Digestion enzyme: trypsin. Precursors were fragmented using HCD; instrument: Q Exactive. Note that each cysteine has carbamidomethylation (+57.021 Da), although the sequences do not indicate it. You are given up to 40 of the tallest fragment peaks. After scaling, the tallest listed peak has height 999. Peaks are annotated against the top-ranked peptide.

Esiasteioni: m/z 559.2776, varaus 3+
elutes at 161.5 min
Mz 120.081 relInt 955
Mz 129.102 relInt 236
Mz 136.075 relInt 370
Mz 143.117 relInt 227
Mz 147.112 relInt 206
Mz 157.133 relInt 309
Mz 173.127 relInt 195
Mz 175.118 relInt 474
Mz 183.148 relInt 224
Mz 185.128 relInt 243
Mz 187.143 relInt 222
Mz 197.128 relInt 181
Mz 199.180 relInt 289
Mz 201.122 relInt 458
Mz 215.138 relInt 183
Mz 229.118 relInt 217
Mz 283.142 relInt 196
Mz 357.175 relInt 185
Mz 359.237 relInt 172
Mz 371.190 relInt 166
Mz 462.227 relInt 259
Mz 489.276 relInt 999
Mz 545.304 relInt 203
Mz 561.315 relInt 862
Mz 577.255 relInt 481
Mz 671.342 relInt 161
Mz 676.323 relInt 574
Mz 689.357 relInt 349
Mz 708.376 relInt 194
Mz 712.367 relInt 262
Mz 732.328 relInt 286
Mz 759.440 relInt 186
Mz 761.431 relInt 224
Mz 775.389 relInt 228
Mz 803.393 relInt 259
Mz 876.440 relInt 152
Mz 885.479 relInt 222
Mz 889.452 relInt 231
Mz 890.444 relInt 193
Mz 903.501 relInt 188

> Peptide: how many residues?
A total of 15 residues.

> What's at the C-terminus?
That is arginine (R).

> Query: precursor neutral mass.
Neutral mass: 1674.811 Da; formula: (m/z − 1.00728) × 3.

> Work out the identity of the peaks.
175.118 (y1); 359.237 (y3); 561.315 (y5); 761.431 (y7); 229.118 (b2); 357.175 (b3); 201.122 (a2)

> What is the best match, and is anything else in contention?
VEQVTNDESIAMALR (probable)
Likely co-fragmented peptide: KTQPSFLTVVDSAER/3 at m/z 559.96, with 462.227 (y4); 577.255 (y5); 676.323 (y6); 689.357 (b6); 775.389 (y7); 876.440 (y8)